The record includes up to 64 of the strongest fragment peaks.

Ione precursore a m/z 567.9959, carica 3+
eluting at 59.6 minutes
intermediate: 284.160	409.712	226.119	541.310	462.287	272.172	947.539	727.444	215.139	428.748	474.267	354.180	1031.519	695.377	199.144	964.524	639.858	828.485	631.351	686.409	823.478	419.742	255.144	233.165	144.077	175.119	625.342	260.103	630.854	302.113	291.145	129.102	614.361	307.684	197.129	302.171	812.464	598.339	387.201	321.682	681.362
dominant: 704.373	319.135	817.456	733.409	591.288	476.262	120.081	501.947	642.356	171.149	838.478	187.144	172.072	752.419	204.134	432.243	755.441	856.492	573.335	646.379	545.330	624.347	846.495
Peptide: VVPQQ(+0.98)VLNHLVGLER
Certainty: 40%
Other candidates: VVPQQVLN(+0.98)HLVGLER, 35%; anything else, 25%
These differ only in where the modification sits.
Annotation, taking the likeliest candidate: 171.149 a2 | 175.119 y1 | 199.144 b2 | 474.267 y4 | 501.947 y13^3 | 573.335 y5 | 630.854 y11-H2O^2 | 631.351 y11-NH3^2 | 639.858 y11^2 | 695.377 y12-NH3^2 | 752.419 y13^2 | 823.478 y7

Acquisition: The sample was obtained from Psylliodes chrysocephalus. Sample conditions: material: whole body, adult females (pool of 4). Peptides were generated by digestion with trypsin. Acquired on Q Exactive with HCD.